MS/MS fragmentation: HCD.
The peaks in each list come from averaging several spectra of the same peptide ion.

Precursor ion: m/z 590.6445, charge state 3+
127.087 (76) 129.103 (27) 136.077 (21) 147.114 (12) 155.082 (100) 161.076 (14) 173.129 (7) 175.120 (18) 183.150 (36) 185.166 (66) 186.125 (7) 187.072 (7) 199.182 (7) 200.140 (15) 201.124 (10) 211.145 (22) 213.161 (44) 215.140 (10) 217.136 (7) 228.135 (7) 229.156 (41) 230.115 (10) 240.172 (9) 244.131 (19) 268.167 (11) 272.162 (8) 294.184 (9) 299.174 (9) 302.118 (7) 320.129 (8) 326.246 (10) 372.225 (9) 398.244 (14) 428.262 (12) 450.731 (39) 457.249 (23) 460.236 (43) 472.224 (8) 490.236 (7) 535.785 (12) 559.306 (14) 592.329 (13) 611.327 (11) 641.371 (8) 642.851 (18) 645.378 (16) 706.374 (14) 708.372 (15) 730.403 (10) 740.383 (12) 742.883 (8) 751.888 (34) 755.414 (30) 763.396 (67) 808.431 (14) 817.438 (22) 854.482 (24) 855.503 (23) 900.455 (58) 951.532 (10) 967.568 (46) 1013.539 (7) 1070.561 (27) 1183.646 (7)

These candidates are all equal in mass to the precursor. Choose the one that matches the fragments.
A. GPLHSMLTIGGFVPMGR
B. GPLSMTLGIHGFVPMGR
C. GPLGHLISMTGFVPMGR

Choice B, GPLSMTLGIHGFVPMGR.

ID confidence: high
Assignments:
mz,ion
175.12,y1
460.24,y4
559.31,y5
706.37,y6
763.40,y7
900.46,y8
450.73,y8++
1013.54,y9
1070.56,y10
535.79,y10++
1183.65,y11
592.33,y11++
642.85,y12++
708.37,y13++
751.89,y14++
808.43,y15++
155.08,b2
268.17,b3
742.88,y14-H2O++
127.09,a2
240.17,a3
173.13,LS-CO internal
183.15,PL-CO internal
201.12,LS internal
211.15,PL internal
215.14,TL internal
272.16,TLG internal
302.12,SMT-H2O internal
320.13,SMT internal